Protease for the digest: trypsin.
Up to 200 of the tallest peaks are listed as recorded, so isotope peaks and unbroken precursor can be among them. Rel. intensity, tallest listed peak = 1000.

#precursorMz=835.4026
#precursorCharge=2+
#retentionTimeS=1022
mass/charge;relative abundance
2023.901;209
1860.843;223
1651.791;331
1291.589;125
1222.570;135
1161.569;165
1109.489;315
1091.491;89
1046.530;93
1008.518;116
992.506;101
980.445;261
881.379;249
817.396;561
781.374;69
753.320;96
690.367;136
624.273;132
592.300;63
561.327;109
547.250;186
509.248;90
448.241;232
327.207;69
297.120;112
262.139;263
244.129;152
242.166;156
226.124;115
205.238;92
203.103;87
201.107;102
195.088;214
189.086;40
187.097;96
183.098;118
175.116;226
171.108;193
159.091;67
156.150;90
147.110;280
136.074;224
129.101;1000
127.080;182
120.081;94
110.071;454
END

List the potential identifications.
HGSNIDEQVEISVDK
Confidence in the match: almost certain, 99%
Next best: -

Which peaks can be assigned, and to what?
129.101 (y1-H2O+), 110.071 (immonium H), 1109.489 (b10+), 262.139 (y2+), 980.445 (b9+), 881.379 (b8+), 448.241 (y4+), 195.088 (b2+), 1161.569 (y10+), 244.129 (y2-H2O+), 690.367 (y6+), 1222.570 (b11+), 624.273 (b6+), 1291.589 (b12-H2O+), 561.327 (y5+), 753.320 (b7+), 1046.530 (y9+), 509.248 (b5+), 1091.491 (b10-H2O+)

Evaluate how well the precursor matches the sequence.
The deviation from the calculated m/z of 835.4050 is -2.9 ppm.

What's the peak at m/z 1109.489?
At m/z 1109.489: b10+, corresponding to the first 10 residues (HGSNIDEQVE), charge 1+.

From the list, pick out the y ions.
y2, y4, y5, y6, y9 and y10.

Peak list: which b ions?
b2, b5, b6, b7, b8, b9, b10 and b11.